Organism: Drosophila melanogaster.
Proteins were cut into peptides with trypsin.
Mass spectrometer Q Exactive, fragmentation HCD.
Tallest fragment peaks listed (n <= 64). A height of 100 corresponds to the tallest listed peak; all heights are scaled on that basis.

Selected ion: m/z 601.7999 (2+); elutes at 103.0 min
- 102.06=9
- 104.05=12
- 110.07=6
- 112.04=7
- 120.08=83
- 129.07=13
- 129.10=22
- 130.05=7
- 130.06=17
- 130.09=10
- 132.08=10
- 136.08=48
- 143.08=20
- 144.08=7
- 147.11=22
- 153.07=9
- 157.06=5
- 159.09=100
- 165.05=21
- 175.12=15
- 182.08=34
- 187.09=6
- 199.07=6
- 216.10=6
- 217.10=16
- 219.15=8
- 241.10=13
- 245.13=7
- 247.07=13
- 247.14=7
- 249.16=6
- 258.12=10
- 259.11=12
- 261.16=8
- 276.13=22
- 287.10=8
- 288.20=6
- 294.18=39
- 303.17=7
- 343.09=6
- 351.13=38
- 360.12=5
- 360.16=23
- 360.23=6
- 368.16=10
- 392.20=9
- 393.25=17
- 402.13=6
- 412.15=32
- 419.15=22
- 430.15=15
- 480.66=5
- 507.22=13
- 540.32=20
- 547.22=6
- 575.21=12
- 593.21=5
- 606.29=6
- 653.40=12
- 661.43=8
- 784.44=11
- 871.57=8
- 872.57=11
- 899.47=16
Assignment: (+42.01)-NFDMIFVFK (prob. 80%) or something unlisted (prob. 20%)
Precursor neutral mass: 1201.585 Da
Peak labels: imm(M) (104.05), imm(F) (120.08), a1 (129.07), y1-H2O (129.10), y1-NH3 (130.09), y1 (147.11), b1 (157.06), a2 (276.13), b2-NH3 (287.10), y2 (294.18), int DMI (360.16), int IFV (360.23), int MIF (392.20), y3 (393.25), b3-NH3 (402.13), b3 (419.15), int FDMI (507.22), y4 (540.32), y5 (653.40), y6 (784.44), y7 (899.47)